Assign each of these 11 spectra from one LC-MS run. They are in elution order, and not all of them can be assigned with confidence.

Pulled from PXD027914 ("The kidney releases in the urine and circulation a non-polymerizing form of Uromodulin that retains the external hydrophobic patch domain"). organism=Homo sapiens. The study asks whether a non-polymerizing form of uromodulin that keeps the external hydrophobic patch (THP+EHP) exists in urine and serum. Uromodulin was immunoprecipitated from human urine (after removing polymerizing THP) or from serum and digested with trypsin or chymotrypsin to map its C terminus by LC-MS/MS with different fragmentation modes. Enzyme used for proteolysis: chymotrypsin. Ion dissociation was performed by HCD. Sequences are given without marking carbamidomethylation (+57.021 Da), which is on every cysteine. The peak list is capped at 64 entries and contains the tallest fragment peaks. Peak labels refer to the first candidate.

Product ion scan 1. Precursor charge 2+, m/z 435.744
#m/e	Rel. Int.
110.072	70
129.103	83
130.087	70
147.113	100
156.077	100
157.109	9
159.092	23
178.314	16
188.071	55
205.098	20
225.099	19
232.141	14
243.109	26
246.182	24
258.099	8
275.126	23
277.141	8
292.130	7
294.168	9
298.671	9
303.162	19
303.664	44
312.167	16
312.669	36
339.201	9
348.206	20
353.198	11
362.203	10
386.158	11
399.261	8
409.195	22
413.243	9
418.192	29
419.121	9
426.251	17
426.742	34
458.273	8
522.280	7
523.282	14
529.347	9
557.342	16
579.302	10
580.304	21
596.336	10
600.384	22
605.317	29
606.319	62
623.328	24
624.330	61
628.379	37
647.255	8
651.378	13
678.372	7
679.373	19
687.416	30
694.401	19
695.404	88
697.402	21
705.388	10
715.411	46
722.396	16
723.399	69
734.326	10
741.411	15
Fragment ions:
110.072 → imm. H
156.077 → y1
225.099 → y2-H2O
243.109 → y2
426.742 → prec-H2O(2+)
458.273 → b4
529.347 → a5
557.342 → b5
600.384 → a6
628.379 → b6
687.416 → a7
697.402 → b7-H2O
715.411 → b7
Top candidate: RVTTVASH
Probability: 99%
Bond coverage: 4 of 7
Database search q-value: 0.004
Protein's organism: Homo sapiens
Measured neutral mass: 869.473 Da
Order taken from the database: R1-T4

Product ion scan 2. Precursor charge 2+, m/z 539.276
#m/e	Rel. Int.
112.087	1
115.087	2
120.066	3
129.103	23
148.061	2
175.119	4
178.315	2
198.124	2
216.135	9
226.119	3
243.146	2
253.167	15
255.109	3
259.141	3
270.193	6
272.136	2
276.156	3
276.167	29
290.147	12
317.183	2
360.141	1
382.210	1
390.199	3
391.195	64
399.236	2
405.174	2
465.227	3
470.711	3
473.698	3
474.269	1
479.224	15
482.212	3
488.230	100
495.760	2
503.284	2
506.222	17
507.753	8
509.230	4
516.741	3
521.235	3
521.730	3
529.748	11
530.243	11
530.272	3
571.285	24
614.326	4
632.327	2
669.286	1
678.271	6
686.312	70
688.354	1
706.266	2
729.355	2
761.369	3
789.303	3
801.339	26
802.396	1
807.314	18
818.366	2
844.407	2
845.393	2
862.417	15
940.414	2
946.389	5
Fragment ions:
148.061 → y1
198.124 → b2-H2O
216.135 → b2
276.156 → y2
317.183 → b3
390.199 → y3
495.760 → y8(2+)
503.284 → y4
530.272 → prec-H2O(2+)
632.327 → y5
688.354 → b6
761.369 → y6
802.396 → b7
844.407 → y7-H2O
845.393 → y7-NH3
862.417 → y7
Top candidate: SKTEELNKE
Probability: 90%
Bond coverage: 8 of 8
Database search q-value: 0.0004
Measured neutral mass: 1076.537 Da
Order taken from the database: none

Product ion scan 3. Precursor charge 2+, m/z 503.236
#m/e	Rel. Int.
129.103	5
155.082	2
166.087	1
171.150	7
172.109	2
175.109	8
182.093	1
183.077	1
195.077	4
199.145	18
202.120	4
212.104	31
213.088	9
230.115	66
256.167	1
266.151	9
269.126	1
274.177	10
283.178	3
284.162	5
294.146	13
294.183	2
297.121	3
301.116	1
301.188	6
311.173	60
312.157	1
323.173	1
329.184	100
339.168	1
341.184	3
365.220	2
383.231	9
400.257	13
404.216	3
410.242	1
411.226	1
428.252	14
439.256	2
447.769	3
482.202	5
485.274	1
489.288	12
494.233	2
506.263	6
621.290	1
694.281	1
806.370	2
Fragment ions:
166.087 → y1
172.109 → a2
182.093 → b2-H2O
183.077 → b2-NH3
294.183 → y2
297.121 → b4-NH3
482.202 → b6-H2O
494.233 → prec-H2O(2+)
506.263 → y4
621.290 → y5
694.281 → b8-H2O
806.370 → y8
Top candidate: QAGGADPDKF
Probability: 90%
Bond coverage: 5 of 9
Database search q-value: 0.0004
Protein's organism: Homo sapiens
Measured neutral mass: 1004.457 Da
Order taken from the database: Q1-A2, G3-A5, P7-D8

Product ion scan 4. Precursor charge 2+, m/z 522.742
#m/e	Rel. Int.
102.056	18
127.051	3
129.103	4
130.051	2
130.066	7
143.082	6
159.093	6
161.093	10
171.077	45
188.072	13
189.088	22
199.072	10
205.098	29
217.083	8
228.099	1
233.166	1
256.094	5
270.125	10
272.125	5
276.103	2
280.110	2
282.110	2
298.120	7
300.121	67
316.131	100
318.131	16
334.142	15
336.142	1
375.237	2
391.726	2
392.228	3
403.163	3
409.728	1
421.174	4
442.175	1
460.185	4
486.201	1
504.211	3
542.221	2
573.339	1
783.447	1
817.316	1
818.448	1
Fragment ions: nothing assigned
Top candidate: not identified
Measured neutral mass: 1043.469 Da

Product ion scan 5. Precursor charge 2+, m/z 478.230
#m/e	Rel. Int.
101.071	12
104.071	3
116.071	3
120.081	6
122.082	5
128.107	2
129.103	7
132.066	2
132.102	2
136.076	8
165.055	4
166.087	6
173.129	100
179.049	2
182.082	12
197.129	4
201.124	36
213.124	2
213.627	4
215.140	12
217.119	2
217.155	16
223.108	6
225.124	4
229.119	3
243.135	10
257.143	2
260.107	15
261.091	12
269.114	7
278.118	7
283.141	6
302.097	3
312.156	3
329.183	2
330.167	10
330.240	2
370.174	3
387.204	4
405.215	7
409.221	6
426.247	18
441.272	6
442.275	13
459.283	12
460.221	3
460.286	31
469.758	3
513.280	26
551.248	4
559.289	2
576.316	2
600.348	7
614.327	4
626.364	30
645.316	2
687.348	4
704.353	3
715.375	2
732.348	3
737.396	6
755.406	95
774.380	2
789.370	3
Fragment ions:
101.071 → imm. Q
120.081 → imm. F
136.076 → imm. Y
182.082 → y1
269.114 → y2
387.204 → b3-H2O
405.215 → b3
551.248 → y5
559.289 → b5
687.348 → b6
774.380 → b7
Top candidate: KFEPGQSY
Probability: 65%
Also possible: other [35%]
Measured neutral mass: 954.445 Da

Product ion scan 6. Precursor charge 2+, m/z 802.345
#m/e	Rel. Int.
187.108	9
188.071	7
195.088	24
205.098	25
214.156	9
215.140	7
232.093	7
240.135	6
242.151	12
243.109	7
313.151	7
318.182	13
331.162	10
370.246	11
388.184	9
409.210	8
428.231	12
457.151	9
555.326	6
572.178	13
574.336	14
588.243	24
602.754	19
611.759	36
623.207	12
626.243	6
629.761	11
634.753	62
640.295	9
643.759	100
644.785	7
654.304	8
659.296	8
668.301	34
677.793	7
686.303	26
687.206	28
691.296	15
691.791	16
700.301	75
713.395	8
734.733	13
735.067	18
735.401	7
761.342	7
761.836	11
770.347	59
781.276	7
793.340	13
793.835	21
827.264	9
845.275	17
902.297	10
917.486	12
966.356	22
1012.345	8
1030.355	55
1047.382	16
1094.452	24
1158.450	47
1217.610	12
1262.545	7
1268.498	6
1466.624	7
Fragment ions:
195.088 → b2
205.098 → y1
214.156 → QI-CO internal
242.151 → QI internal
318.182 → y2
370.246 → KQI internal
428.231 → y3-H2O
457.151 → b4
572.178 → b5
574.336 → y4
623.207 → b6-CH4SO
634.753 → b12-H2O(2+)
643.759 → b12(2+)
687.206 → b6
691.296 → b13-H2O(2+)
691.791 → b13-NH3(2+)
700.301 → b13(2+)
770.347 → prec-CH4SO(2+)
781.276 → b8-CH4SO
793.340 → prec-H2O(2+)
793.835 → prec-NH3(2+)
827.264 → b8-H2O
845.275 → b8
902.297 → b9
917.486 → y8
966.356 → b10-CH4SO
1012.345 → b10-H2O
1030.355 → b10
1094.452 → b11-CH4SO
1158.450 → b11
1268.498 → b12-H2O
1466.624 → y13
Top candidate: HGM[Oxidation]DDDGTGQKQIW
Probability: 99%
Bond coverage: 11 of 13
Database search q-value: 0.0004
Protein's organism: Homo sapiens
Measured neutral mass: 1602.675 Da
Order taken from the database: M3-D4, G7-T8

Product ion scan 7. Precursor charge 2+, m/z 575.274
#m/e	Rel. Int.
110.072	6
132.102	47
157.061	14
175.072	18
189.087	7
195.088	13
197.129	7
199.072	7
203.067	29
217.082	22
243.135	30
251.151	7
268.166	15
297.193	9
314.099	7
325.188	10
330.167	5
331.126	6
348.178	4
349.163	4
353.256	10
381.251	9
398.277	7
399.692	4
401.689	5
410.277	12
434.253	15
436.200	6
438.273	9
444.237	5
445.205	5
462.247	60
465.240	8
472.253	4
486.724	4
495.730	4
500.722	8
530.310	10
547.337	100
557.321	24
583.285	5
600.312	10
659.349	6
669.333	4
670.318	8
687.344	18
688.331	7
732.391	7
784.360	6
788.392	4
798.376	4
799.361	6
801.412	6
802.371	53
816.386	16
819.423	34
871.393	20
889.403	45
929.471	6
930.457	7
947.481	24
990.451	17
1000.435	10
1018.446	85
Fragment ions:
132.102 → y1
175.072 → a2
189.087 → SE-CO internal
199.072 → SE-H2O internal
203.067 → b2
217.082 → SE internal
243.135 → y2-H2O
314.099 → b3-NH3
330.167 → y3-H2O
331.126 → b3
348.178 → y3
401.689 → b7(2+)
436.200 → b8-H2O(2+)
445.205 → b8(2+)
465.240 → y8-H2O(2+)
472.253 → SRLD internal
500.722 → b9-H2O(2+)
659.349 → a6
669.333 → b6-H2O
670.318 → b6-NH3
687.344 → b6
732.391 → y6
784.360 → b7-H2O
801.412 → y7-H2O
802.371 → b7
819.423 → y7
871.393 → b8-H2O
889.403 → b8
929.471 → y8-H2O
930.457 → y8-NH3
947.481 → y8
990.451 → a9
1000.435 → b9-H2O
1018.446 → b9
Top candidate: SDQSRLDSEL
Probability: 99%
Bond coverage: 7 of 9
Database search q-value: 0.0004
Protein's organism: Homo sapiens
Measured neutral mass: 1148.533 Da
Order taken from the database: S1-D2, R5-L6

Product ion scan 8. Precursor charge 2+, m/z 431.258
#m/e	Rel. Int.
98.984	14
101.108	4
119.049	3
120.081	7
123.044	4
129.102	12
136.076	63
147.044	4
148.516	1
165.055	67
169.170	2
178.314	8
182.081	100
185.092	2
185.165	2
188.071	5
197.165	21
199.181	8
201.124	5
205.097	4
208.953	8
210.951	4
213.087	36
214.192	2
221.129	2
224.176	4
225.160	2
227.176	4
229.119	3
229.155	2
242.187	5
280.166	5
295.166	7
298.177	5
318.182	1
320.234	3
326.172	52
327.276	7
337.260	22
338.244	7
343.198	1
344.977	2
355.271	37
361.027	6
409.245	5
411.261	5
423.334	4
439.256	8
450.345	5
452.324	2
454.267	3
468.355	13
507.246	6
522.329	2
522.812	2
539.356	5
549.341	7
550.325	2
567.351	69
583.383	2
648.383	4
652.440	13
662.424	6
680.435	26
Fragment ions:
101.108 → a1
136.076 → imm. Y
182.081 → y1
185.092 → PD-CO internal
199.181 → LL-CO internal
201.124 → DI-CO internal
213.087 → PD internal
214.192 → a2
224.176 → b2-H2O
225.160 → b2-NH3
227.176 → LL internal
229.119 → DI internal
242.187 → b2
295.166 → y2
326.172 → LPD internal
327.276 → a3
337.260 → b3-H2O
338.244 → b3-NH3
355.271 → b3
439.256 → LLPD internal
452.324 → b4
507.246 → y4
539.356 → a5
549.341 → b5-H2O
550.325 → b5-NH3
567.351 → b5
652.440 → a6
662.424 → b6-H2O
680.435 → b6
Top candidate: KLLPDIY
Probability: 99%
Bond coverage: 5 of 6
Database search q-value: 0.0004
Protein's organism: Homo sapiens
Measured neutral mass: 860.501 Da
Order taken from the database: K1-L2

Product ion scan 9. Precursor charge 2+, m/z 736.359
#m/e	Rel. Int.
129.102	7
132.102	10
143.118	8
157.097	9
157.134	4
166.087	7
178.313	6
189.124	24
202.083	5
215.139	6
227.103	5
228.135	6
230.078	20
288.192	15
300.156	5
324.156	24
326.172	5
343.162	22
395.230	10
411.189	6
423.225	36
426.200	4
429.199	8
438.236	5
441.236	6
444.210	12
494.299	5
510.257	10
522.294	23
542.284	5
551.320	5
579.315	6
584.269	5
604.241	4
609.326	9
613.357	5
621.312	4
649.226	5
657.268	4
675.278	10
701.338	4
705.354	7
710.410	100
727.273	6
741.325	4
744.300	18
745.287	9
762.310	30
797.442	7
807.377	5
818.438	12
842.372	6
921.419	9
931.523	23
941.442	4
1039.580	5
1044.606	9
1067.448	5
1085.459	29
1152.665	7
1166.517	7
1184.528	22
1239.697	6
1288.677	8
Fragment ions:
129.102 → VG-CO internal
132.102 → y1
157.097 → VG internal
189.124 → y2
202.083 → a2
215.139 → IT internal
227.103 → PE internal
228.135 → NI internal
230.078 → b2
288.192 → y3
324.156 → PPE internal
326.172 → PEV internal
343.162 → b3
411.189 → SPPE internal
423.225 → PPEV internal
426.200 → b4-H2O
444.210 → b4
522.294 → PPEVV internal
579.315 → PPEVVG internal
604.241 → b5
613.357 → y6
657.268 → b6-H2O
675.278 → b6
710.410 → y7
744.300 → b7-H2O
745.287 → b7-NH3
762.310 → b7
797.442 → y8
1067.448 → b10-H2O
1085.459 → b10
1166.517 → b11-H2O
1184.528 → b11
Top candidate: N[Deamidated]NITCASPPEVVGL
Probability: 75%
Also possible: NN[Deamidated]ITCASPPEVVGL [25%]
Localization is not certain.
Protein's organism: Homo sapiens
Measured neutral mass: 1470.703 Da

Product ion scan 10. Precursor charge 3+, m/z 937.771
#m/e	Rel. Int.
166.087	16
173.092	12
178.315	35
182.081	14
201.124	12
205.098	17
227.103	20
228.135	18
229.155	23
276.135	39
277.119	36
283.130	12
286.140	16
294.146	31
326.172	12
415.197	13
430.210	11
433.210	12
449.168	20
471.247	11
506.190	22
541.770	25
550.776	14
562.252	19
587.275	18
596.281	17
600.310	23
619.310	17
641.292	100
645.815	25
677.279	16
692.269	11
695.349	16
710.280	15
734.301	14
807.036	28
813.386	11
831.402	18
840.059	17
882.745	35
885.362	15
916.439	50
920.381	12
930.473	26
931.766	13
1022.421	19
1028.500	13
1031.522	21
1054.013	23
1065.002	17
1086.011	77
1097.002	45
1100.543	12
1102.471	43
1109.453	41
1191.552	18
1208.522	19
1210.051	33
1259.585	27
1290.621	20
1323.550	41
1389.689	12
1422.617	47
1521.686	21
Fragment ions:
166.087 → y1
201.124 → IS internal
227.103 → PE internal
228.135 → VQ internal
276.135 → y2-H2O
277.119 → y2-NH3
294.146 → y2
326.172 → PEV internal
587.275 → b10-H2O(2+)
596.281 → b10(2+)
641.292 → y5
645.815 → b11(2+)
695.349 → b12(2+)
831.402 → b7
885.362 → y7
916.439 → prec-CH4SO(3+)
930.473 → b8
931.766 → prec-H2O(3+)
1022.421 → y8
1028.500 → b18(2+)
1031.522 → b9
1086.011 → b19(2+)
1109.453 → y9
1191.552 → b10
1208.522 → y10
1210.051 → b21(2+)
1259.585 → b22(2+)
1290.621 → b11
1323.550 → y11
1389.689 → b12
1422.617 → y12
1521.686 → y13
Top candidate: M[Oxidation]ISRTPEVTCVVVDVSHEDPEVQF plus a sodium ion in place of a proton (+21.982 Da), site not determined
Probability: 90%
Measured neutral mass: 2810.291 Da

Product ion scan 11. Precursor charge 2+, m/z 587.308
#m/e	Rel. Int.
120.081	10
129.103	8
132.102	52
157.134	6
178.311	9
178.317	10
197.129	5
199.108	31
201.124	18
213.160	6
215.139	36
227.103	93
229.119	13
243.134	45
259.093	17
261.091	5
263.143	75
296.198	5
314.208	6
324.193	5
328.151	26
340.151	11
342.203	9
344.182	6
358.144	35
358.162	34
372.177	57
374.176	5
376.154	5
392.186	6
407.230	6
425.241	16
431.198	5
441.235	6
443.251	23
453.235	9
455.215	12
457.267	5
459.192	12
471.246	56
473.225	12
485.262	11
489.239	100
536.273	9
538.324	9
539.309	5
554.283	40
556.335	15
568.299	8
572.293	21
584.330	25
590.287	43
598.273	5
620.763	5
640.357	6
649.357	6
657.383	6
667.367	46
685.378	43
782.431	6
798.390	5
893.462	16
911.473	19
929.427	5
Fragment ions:
132.102 → y1
199.108 → TP internal
201.124 → EV-CO internal
213.160 → VL internal
215.139 → a2
227.103 → PE internal
229.119 → EV internal
243.134 → b2
259.093 → EE internal
261.091 → EM internal
263.143 → y2
296.198 → VLT-H2O internal
314.208 → VLT internal
324.193 → EVL-H2O internal
328.151 → TPE internal
340.151 → EEV-H2O internal
342.203 → EVL internal
344.182 → a3
358.144 → PEM internal
358.162 → EEV internal
372.177 → b3
374.176 → y3-H2O
392.186 → y3
441.235 → LTPE internal
443.251 → a4
453.235 → b4-H2O
459.192 → TPEM internal
471.246 → b4
489.239 → y4
556.335 → a5
584.330 → b5
590.287 → y5
657.383 → a6
667.367 → b6-H2O
685.378 → b6
782.431 → b7
893.462 → b8-H2O
911.473 → b8
Top candidate: IEEVLTPEML
Probability: 99%
Bond coverage: 8 of 9
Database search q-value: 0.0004
Protein's organism: Homo sapiens
Measured neutral mass: 1172.601 Da
Order taken from the database: I1-E2